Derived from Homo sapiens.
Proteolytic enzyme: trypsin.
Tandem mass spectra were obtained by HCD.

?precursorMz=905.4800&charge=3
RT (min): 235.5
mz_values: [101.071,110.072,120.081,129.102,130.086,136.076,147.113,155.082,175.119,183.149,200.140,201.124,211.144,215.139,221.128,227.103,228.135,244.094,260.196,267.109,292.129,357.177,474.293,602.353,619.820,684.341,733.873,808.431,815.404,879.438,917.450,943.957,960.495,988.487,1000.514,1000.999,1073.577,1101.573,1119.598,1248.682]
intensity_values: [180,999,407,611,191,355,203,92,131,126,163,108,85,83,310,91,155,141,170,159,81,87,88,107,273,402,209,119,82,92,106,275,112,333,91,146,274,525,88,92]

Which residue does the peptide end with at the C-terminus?
It is lysine (K).

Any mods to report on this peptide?
Negative.

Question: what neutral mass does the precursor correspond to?
M = (m/z − 1.00728) × 3 = 2713.418 Da.

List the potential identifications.
GVGRDTLSMAIHEVYQELIQDVLK (very strong)

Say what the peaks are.
101.071 (immonium Q), 110.072 (immonium H), 129.102 (a2), 130.086 (y1-NH3), 136.076 (immonium Y), 147.113 (y1), 201.124 (internal LS), 215.139 (internal TL), 244.094 (internal QD), 260.196 (y2), 267.109 (internal HE), 292.129 (internal YQ), 357.177 (internal IQD), 474.293 (y4), 602.353 (y5), 619.820 (b12^2+), 684.341 (b13^2+), 733.873 (b14^2+), 815.404 (b15^2+), 879.438 (b16^2+), 917.450 (b9), 943.957 (b17^2+), 960.495 (a10), 988.487 (b10), 1073.577 (a11), 1101.573 (b11), 1248.682 (y10)